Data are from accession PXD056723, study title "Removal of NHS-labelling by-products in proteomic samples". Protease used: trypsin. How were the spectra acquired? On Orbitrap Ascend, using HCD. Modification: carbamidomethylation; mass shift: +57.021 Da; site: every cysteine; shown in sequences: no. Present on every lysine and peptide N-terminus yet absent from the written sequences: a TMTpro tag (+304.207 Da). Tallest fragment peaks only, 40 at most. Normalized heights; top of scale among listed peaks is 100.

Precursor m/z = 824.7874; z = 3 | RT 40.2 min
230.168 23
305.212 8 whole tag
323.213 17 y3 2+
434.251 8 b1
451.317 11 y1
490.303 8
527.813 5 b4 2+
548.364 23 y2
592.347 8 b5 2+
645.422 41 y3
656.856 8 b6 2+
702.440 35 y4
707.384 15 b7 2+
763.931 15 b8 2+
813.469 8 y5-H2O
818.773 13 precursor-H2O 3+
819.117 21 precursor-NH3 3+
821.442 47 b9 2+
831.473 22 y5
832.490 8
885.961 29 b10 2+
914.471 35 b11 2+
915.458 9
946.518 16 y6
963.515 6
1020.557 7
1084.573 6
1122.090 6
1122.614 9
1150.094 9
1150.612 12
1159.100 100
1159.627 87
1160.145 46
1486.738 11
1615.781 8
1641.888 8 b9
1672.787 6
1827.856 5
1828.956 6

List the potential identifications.
ETKSEETLDEGPPK
Assignment confidence: confident

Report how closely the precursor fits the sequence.
-7.0 ppm, based on a calculated m/z of 824.7932.

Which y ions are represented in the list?
y1, y2, y3, y4, y5 and y6.

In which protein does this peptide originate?
Peptidyl-prolyl cis-trans isomerase FKBP3 (FKBP3, Q00688, Homo sapiens), residues 97 to 110; number of other genes with the same peptide: 1.